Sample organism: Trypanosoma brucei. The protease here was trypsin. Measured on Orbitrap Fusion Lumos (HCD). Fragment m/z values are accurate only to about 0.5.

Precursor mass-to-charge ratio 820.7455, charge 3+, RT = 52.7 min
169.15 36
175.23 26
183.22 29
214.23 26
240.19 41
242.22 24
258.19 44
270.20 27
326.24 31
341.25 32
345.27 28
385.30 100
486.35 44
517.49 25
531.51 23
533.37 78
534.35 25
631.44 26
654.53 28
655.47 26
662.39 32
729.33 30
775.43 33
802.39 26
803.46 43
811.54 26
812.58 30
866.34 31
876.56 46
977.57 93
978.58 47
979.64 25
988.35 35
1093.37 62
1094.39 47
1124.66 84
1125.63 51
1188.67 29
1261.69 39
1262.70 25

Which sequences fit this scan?
#1 SSTPLDEKLDIHFTTLEPTC[Carbamidomethyl]R (99%)

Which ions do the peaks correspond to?
y1 175.23, b3-H2O 258.19, a4 345.27, b5 486.35, y4 533.37, y4 13C 534.35, y10^2 631.44, y5 662.39, y18^3 729.33, y6 775.43, y13^2 802.39, y14^2 866.34, y7 876.56, y8 977.57, y8 13C 978.58, y16^2 988.35, y18^2 1093.37, y9 1124.66, y9 13C 1125.63, y10 1261.69, y10 13C 1262.70

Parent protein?
Cytoskeleton-associated protein CAP5.5, putative (Tb04.1D20.740, Q57XZ9), residues 650 to 670.